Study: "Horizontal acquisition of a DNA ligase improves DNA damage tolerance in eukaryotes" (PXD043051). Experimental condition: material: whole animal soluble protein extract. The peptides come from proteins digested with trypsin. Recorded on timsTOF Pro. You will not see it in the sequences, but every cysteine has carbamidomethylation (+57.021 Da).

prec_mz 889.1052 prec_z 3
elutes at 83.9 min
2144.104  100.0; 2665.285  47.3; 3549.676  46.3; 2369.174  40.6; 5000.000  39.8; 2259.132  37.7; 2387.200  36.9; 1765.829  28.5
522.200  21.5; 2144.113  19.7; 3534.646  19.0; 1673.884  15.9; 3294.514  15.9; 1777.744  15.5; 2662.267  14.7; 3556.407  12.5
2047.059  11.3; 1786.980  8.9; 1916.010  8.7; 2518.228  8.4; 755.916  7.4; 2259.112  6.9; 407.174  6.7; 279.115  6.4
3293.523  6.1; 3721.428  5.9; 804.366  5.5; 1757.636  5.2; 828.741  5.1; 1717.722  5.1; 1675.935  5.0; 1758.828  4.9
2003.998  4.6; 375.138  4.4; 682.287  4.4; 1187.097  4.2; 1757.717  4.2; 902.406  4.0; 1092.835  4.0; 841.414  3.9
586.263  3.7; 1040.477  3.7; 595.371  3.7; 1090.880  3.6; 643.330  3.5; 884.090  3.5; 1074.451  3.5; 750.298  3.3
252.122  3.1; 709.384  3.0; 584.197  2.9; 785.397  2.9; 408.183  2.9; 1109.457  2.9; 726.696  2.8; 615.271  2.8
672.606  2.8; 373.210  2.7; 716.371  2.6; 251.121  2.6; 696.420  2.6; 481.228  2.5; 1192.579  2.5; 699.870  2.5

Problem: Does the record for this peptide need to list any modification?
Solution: No reportable modification.

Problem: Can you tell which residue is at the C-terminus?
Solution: Arginine [R].

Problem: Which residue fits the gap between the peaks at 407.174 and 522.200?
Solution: The interval measures 115.026 and matches aspartate (D), residue mass 115.027.

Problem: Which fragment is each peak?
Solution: 595.371 y5; 696.420 y6 +T; 755.916 y13++; 1673.884 y14 +Y; 1786.980 y15 +I; 1916.010 y16 +E; 2047.059 y17 +M; 2144.104 y18 +P; 2259.132 y19 +D; 2387.200 y20 +Q; 2518.228 y21 +M; 279.115 b2 +FM; 407.174 b3 +Q; 522.200 b4 +D; 750.298 b6 +PM; 2369.174 y20-H2O; 251.121 a2; 2665.285 precursor

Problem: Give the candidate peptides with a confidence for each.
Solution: FMQDPMEIYIDDETKLTLHGLR (firm)

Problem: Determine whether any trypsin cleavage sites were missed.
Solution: 1, located after K15.

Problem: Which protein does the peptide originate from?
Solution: RNA helicase (EDS130_LOCUS16537, A0A814JBX6, Adineta ricciae), residues 250 to 271; number of other genes with the same peptide: 4.